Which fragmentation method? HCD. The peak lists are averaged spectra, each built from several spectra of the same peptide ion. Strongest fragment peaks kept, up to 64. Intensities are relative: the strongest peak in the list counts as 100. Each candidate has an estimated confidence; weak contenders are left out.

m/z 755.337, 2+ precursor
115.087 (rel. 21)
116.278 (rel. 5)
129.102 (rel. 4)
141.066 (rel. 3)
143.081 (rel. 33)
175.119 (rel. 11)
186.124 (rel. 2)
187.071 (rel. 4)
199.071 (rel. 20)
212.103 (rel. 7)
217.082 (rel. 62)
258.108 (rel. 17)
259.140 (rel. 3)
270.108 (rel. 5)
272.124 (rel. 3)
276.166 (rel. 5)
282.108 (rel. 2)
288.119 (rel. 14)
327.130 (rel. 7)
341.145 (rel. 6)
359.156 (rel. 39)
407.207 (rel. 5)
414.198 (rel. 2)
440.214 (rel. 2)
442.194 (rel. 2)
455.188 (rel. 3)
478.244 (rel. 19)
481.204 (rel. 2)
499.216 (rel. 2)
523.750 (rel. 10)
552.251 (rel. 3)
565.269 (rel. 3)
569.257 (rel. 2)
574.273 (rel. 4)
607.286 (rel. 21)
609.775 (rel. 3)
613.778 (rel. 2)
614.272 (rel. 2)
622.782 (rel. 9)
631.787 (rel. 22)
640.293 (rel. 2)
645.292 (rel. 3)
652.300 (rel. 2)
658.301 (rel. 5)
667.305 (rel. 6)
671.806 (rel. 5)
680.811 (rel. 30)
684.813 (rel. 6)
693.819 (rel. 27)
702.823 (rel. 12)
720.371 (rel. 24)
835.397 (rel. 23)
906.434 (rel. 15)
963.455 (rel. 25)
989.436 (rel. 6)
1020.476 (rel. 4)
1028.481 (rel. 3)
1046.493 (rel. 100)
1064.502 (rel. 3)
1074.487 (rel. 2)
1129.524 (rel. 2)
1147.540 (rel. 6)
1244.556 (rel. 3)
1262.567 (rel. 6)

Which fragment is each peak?
1046.493 y10-H2O+
143.081 b2+
963.455 y9+
720.371 y6+
835.397 y7+
607.286 y5+
115.087 a2+
478.244 y4+
258.108 b3+
906.434 y8+
175.119 y1+
523.750 y10-H2O++
407.207 y3+
276.166 y2+
187.071 int. AD
1064.502 y10+
259.140 y2-NH3+

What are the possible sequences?
1. AADM[+57.0215]TGADIEAMTR (99%)

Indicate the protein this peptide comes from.
Large ribosomal subunit protein uL11 (rplK, P0A7J7), residues 114 to 127.

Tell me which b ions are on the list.
b2 and b3.

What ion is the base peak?
Peak m/z 1046.493 -> y10-H2O+: the last 10 residues (TGADIEAMTR), charge 1+ after loss of water.